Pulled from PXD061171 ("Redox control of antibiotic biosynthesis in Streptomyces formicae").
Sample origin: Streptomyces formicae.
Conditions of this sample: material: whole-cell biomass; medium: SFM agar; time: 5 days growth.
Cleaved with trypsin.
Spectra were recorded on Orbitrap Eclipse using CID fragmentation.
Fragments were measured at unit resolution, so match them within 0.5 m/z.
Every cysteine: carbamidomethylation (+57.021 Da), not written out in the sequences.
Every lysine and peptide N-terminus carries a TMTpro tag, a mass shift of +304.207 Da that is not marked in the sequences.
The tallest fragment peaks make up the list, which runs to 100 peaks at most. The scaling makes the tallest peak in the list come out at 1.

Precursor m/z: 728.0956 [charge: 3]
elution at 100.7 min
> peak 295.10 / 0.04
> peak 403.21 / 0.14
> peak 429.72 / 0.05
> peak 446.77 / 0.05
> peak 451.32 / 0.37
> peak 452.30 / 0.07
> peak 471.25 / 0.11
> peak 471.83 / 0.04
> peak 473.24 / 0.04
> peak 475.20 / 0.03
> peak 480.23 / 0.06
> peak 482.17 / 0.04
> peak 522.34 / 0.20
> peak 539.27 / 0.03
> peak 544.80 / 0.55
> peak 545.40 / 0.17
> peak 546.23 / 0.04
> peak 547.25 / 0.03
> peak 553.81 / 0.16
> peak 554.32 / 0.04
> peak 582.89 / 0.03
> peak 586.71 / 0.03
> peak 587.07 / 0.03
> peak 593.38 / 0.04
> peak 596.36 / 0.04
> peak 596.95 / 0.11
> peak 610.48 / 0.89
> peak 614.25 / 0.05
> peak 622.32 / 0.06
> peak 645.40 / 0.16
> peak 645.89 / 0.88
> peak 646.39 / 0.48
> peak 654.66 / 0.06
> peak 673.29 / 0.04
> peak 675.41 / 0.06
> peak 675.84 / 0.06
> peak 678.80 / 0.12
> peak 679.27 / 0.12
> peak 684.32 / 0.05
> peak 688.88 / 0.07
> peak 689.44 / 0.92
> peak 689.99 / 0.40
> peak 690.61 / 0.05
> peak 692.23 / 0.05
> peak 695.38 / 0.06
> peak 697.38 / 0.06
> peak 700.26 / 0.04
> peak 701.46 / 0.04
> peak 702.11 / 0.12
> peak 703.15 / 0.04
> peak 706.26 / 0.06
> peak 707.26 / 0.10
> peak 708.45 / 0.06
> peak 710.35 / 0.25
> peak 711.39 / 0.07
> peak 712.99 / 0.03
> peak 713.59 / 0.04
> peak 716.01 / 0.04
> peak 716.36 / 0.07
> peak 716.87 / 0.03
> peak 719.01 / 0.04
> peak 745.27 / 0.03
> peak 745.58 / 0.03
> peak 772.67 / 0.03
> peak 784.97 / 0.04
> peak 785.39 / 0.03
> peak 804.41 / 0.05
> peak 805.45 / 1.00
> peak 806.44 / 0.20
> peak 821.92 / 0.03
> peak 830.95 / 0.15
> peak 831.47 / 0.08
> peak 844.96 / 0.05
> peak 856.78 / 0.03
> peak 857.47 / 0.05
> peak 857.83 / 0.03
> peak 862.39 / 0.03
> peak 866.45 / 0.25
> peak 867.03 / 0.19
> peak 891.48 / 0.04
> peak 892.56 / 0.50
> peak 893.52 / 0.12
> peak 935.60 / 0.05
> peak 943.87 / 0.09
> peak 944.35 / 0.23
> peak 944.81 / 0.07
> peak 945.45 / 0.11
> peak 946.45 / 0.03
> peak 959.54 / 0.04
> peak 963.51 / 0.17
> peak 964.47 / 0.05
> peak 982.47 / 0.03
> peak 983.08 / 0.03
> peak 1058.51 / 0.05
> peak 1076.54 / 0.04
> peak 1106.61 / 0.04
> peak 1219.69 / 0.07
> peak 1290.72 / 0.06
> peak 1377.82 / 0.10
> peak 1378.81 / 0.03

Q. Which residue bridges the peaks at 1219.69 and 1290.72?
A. Measured gap 71.03 versus residue mass 71.04: a match to alanine (A).

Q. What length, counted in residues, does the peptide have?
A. 16 amino acid residues.

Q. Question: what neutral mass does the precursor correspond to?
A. The expression (m/z − 1.00728) × 3 evaluates to 2181.265 Da.

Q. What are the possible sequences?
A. GAQALLTFLASPDAAK, confident

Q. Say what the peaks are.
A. 403.21 = y5++ | 451.32 = y1 | 452.30 = y1 isotope | 522.34 = y2 | 544.80 = b8-H2O++ | 553.81 = b8++ | 593.38 = y3 | 610.48 = b9++ | 645.89 = b10++ | 689.44 = b11++ | 710.35 = y11-H2O++ | 745.58 = b5 | 805.45 = y5 | 806.44 = y5 isotope | 830.95 = b14++ | 866.45 = b15++ or y14-H2O++ | 892.56 = y6 | 893.52 = y6 isotope | 959.54 = b7 | 963.51 = y7 | 964.47 = y7 isotope | 1076.54 = y8 | 1106.61 = b8 | 1219.69 = b9 | 1290.72 = b10 | 1377.82 = b11 | 1378.81 = b11 isotope

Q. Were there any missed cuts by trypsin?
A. No site was missed.

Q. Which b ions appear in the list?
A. b5, b7, b8, b9, b10, b11 and b14.

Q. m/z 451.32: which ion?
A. What appears at m/z 451.32 is y1, namely the last residue (K), charge 1+.